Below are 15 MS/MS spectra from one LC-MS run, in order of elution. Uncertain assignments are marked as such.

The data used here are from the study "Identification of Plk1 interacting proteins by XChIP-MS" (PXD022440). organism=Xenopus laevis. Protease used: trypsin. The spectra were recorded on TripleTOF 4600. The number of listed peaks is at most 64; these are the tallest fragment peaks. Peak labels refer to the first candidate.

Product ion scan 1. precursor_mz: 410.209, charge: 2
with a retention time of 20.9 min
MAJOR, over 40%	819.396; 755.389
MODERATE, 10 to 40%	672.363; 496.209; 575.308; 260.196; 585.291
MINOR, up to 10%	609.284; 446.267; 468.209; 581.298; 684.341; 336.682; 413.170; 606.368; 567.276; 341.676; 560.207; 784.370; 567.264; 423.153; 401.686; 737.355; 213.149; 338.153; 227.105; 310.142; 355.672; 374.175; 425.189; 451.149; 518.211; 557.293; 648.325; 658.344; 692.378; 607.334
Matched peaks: no assignments
Peptide call: no reliable match

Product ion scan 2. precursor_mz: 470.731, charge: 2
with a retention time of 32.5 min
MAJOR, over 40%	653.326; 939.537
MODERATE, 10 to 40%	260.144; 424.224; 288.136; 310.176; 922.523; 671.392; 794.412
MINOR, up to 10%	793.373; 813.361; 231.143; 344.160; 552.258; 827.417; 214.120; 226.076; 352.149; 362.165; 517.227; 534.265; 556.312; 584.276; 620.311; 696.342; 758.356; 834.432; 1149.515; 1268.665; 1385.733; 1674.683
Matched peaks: y(2) 310.176, y(3) 424.224, y(5) 653.326, b(2) 288.136, y(4)-H2O 534.265, a(2) 260.144
Peptide call: TWTQNYK, possible, 40%; something unlisted, possible, 60%

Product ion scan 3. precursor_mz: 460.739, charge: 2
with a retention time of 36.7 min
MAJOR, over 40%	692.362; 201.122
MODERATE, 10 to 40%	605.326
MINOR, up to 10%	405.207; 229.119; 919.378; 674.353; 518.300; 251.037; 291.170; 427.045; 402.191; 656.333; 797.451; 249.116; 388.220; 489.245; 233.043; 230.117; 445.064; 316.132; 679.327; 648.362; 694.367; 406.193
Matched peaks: y(3) 291.170, y(4) 405.207, y(5) 518.300, y(6) 605.326, y(7) 692.362, b(2) 229.119, y(7)-H2O 674.353, a(2) 201.122
Peptide call: DISSLNSGK, probable, 95%

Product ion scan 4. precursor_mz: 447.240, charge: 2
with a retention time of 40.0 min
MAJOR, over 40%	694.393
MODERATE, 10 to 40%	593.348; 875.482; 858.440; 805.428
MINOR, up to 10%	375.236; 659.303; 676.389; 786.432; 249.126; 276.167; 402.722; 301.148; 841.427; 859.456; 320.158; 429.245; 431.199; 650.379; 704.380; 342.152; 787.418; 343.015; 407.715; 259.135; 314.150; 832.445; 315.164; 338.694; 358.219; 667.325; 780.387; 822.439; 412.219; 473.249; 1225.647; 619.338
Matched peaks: no assignments
Peptide call: no confident match

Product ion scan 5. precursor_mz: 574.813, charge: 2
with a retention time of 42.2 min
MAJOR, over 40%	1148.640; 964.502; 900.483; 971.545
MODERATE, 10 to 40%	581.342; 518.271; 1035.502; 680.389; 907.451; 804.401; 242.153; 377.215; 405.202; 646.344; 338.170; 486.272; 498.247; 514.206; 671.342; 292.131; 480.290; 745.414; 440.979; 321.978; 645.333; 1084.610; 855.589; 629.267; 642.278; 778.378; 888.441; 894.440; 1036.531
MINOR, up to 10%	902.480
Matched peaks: no assignments
Peptide call: no reliable match

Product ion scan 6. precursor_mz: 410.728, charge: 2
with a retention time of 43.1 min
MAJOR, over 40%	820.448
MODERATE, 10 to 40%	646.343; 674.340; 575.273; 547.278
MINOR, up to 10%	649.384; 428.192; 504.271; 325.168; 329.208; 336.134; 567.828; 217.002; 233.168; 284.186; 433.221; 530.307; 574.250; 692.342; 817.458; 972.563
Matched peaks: no assignments
Peptide call: unidentified

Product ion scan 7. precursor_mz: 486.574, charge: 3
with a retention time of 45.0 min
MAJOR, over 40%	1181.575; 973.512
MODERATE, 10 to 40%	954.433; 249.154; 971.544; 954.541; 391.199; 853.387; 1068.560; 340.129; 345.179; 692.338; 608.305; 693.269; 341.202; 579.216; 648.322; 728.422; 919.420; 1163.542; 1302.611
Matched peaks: y(8) 853.387, y(9) 954.433, y(11) 1181.575, b(3) 391.199, y(11)-H2O 1163.542
Peptide call: YLNLTGDGEHNPK, probable, 85%; something unlisted, unlikely, 15%

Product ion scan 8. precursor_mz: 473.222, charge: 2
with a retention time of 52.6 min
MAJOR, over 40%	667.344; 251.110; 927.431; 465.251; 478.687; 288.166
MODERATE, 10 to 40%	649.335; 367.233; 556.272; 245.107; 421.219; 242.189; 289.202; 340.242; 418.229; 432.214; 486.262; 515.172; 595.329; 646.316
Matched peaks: y(5) 465.251, y(7) 667.344, y(7)-H2O 649.335
Peptide call: DYTTGFGGK, likely, 70%; something unlisted, unlikely, 30%

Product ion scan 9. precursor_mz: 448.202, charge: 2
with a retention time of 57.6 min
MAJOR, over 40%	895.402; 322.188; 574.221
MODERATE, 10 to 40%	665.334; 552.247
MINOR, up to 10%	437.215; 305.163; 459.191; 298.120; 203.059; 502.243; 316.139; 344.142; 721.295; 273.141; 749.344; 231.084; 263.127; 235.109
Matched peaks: no assignments
Peptide call: none found

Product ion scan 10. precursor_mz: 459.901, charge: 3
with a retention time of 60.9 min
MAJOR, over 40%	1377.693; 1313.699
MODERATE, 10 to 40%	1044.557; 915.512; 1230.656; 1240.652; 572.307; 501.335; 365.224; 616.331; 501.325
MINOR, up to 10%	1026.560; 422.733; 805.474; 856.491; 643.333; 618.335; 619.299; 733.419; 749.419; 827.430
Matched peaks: no assignments
Peptide call: unknown

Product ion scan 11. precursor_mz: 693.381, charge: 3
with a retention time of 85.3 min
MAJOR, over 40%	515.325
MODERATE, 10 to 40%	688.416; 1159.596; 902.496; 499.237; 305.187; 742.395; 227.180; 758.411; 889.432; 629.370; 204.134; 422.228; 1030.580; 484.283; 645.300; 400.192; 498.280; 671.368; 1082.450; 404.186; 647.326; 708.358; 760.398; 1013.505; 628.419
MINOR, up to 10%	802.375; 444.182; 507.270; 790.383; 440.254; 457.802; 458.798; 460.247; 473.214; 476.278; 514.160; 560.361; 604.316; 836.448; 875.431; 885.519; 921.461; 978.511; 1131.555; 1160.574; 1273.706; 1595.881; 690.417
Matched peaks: no assignments
Peptide call: none found

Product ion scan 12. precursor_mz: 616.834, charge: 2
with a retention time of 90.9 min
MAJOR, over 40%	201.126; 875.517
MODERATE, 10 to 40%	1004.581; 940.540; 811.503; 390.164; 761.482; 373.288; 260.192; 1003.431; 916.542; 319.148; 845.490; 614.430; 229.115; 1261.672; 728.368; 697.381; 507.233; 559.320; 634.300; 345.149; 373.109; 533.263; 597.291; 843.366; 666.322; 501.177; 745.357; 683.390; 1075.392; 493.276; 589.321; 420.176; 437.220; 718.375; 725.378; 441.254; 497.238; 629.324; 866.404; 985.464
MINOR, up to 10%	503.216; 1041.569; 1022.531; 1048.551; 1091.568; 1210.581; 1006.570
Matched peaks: y(2) 260.192, y(3) 373.288, y(5) 614.430, y(7) 875.517, y(9)++ 559.320, b(2) 229.115, b(7)-NH3 843.366, a(2) 201.126
Peptide call: DLENM(ox)QILIK, likely, 65%; something unlisted, unlikely, 35%

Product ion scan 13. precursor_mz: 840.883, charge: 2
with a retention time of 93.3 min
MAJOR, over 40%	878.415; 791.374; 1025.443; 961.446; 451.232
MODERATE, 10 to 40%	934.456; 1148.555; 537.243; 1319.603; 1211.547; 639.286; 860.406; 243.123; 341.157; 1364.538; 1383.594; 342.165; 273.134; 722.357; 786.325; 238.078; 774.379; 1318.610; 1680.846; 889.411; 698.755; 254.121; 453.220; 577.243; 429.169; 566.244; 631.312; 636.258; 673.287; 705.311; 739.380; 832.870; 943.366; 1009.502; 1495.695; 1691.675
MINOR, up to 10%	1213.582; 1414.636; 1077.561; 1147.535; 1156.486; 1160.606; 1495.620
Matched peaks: y(3) 451.232, y(6) 791.374, y(7) 878.415, y(8) 1025.443, y(7)-H2O 860.406, b(6)-NH3 639.286, b(7)-NH3 786.325
Peptide call: GQLGNWM(ox)SPQDFER, probable, 85%; something unlisted, unlikely, 15%

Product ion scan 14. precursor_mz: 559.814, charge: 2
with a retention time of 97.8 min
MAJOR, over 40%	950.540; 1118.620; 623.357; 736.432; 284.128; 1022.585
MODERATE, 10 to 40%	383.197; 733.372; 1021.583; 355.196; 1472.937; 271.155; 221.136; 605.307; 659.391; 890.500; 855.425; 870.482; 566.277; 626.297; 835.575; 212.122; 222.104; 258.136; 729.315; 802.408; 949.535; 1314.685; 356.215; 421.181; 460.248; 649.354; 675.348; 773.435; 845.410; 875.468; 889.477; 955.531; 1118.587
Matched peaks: no assignments
Peptide call: unknown

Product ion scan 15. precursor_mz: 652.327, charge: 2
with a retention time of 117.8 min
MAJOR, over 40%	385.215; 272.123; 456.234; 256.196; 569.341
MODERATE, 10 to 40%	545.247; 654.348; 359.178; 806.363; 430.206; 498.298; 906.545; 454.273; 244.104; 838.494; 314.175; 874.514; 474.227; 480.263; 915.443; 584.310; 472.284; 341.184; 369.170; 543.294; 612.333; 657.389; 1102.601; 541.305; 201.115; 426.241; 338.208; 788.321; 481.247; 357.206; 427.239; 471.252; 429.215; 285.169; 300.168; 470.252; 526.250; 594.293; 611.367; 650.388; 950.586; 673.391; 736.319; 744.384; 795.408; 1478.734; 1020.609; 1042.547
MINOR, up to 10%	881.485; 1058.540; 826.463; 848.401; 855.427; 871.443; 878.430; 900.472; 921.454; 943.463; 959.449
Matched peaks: no assignments
Peptide call: no peptide assigned